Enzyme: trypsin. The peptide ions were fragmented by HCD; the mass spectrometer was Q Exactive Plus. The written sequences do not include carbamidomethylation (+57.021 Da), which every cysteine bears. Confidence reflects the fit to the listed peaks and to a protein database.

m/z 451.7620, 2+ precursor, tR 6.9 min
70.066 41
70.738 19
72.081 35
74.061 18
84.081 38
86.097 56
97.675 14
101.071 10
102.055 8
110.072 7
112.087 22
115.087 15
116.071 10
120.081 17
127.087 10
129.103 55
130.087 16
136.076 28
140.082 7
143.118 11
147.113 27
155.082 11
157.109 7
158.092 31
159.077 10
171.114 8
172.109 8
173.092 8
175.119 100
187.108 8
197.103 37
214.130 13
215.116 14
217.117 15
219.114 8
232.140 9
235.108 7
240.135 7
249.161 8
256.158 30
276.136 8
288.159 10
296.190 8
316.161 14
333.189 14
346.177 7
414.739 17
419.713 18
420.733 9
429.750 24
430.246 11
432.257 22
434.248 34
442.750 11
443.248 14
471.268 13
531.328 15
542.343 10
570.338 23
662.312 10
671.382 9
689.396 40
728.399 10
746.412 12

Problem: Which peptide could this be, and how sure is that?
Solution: GRGTVVTGR (99%)

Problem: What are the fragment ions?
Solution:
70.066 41 unknown
70.738 19 unknown
72.081 35 immonium V
74.061 18 immonium T
84.081 38 unknown
86.097 56 unknown
97.675 14 unknown
101.071 10 unknown
102.055 8 unknown
110.072 7 unknown
112.087 22 immonium R-NH3
115.087 15 unknown
116.071 10 unknown
120.081 17 unknown
127.087 10 unknown
129.103 55 unknown
130.087 16 unknown
136.076 28 unknown
140.082 7 unknown
143.118 11 unknown
147.113 27 unknown
155.082 11 unknown
157.109 7 y1-H2O
158.092 31 y1-NH3
159.077 10 unknown
171.114 8 unknown
172.109 8 unknown
173.092 8 unknown
175.119 100 y1
187.108 8 unknown
197.103 37 b2-NH3
214.130 13 b2
215.116 14 y2-NH3
217.117 15 unknown
219.114 8 unknown
232.140 9 y2
235.108 7 unknown
240.135 7 unknown
249.161 8 unknown
256.158 30 unknown
276.136 8 unknown
288.159 10 unknown
296.190 8 unknown
316.161 14 y3-NH3
333.189 14 y3
346.177 7 unknown
414.739 17 y8-NH3++
419.713 18 unknown
420.733 9 unknown
429.750 24 unknown
430.246 11 unknown
432.257 22 y4
434.248 34 unknown
442.750 11 unknown
443.248 14 p-NH3++
471.268 13 b5
531.328 15 y5
542.343 10 a6
570.338 23 b6
662.312 10 unknown
671.382 9 b7
689.396 40 y7
728.399 10 b8
746.412 12 unknown

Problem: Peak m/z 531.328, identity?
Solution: m/z 531.328: y5, the last 5 residues (VVTGR), charge 1+.

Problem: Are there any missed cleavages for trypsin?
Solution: Yes: after R2 (1 in all).

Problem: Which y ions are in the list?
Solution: y1, y2, y3, y4, y5 and y7.

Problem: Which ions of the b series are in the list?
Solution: b2, b5, b6, b7 and b8.